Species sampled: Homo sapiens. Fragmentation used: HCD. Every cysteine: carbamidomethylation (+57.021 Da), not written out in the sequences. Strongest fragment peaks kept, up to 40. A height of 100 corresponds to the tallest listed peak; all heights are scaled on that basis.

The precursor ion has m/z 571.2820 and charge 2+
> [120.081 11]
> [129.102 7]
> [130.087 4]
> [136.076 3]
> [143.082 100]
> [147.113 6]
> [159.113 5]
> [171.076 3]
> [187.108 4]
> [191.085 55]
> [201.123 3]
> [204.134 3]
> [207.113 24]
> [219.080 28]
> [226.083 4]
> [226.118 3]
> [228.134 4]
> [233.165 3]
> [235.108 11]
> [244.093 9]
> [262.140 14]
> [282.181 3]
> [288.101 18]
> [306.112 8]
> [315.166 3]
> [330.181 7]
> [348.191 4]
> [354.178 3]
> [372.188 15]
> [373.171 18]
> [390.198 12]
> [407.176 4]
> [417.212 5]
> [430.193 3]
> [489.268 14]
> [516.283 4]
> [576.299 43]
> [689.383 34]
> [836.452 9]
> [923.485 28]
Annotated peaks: 147.113 is y1+ +K, 262.140 is y2+ +D, 390.198 is y3+ +Q, 489.268 is y4+ +V, 576.299 is y5+ +S, 689.383 is y6+ +L, 836.452 is y7+ +F, 923.485 is y8+ +S, 219.080 is b2+ +SM, 306.112 is b3+ +S, 129.102 is y1-H2O+, 130.087 is y1-NH3+, 372.188 is y3-H2O+, 373.171 is y3-NH3+, 288.101 is b3-H2O+, 191.085 is a2+, 159.113 is int(SV-CO), 187.108 is int(SV), 201.123 is int(LS), 207.113 is int(SF-CO), 228.134 is int(VQ), 235.108 is int(SF), 244.093 is int(QD), 315.166 is int(SVQ), 330.181 is int(SFL-H2O), 348.191 is int(SFL), 430.193 is int(SVQD), 120.081 is F immonium
Candidate sequences:
1) SMSFLSVQDK | very strong
Modifications: none | Formula: C49H80N12O17S | Calculated monoisotopic mass: 1140.5485 Da | Species: Homo sapiens | Order taken from the database: S1-M2